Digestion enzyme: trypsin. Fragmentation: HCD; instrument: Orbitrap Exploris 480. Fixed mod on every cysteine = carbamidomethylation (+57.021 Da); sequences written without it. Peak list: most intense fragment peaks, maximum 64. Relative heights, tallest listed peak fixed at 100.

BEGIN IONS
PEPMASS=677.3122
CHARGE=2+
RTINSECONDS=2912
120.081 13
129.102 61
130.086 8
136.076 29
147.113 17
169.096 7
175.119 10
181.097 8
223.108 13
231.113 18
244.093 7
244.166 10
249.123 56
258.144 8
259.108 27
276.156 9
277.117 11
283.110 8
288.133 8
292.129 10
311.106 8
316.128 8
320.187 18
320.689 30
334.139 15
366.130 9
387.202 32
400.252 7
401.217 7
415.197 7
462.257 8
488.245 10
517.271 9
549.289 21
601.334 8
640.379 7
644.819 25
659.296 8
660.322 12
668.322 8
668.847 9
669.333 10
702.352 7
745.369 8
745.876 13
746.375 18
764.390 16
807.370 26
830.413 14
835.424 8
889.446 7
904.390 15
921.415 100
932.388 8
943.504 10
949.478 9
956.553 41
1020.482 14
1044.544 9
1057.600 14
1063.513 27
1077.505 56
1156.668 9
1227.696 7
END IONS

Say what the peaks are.
147.113: y1 +K, 276.156: y2 +E, 462.257: y4 +SV, 549.289: y5 +S, 807.370: y7 +EE, 921.415: y8 +N, 1020.482: y9 +V, 1077.505: y10 +G, 277.117: b2 +EF, 334.139: b3 +G, 129.102: y1-H2O, 130.086: y1-NH3, 258.144: y2-H2O, 660.322: y6-H2O, 904.390: y8-NH3, 259.108: b2-H2O, 316.128: b3-H2O, 415.197: b4-H2O, 249.123: a2, 244.093: NE internal, 120.081: imm F

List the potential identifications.
EFGVNEESSVEK (0.99)
Probable co-eluting peptide: YQNNAYLSPER [z=2] - 175.119: y1, 292.129: b2, 401.217: y3, 488.245: y4, 764.390: y6, 835.424: y7, 949.478: y8, 1063.513: y9